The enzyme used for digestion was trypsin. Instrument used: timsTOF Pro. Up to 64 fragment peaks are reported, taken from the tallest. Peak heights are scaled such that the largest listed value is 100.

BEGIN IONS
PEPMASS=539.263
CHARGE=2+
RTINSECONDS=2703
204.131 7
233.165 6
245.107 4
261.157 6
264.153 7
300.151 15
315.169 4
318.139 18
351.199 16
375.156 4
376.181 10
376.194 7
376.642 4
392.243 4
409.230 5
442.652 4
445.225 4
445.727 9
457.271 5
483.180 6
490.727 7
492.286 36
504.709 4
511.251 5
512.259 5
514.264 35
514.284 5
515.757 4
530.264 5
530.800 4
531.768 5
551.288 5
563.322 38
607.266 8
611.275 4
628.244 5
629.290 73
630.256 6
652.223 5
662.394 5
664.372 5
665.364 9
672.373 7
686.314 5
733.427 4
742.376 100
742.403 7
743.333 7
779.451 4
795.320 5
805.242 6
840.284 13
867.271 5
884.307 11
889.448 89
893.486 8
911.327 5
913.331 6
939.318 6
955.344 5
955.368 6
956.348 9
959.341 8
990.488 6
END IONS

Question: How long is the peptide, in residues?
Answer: 9 residues.

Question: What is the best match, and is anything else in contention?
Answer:
1) STFLDYFGK (99%)

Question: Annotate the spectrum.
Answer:
y2 204.131
int(FL-CO) 233.165
int(FL) 261.157
b3-H2O 318.139
y3 351.199
y7++ 445.225
y4 514.264
p-H2O++ 530.264
y5-H2O 611.275
y5 629.290
y6 742.376
y7 889.448
y8 990.488

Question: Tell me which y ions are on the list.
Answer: y2, y3, y4, y5, y6, y7 and y8.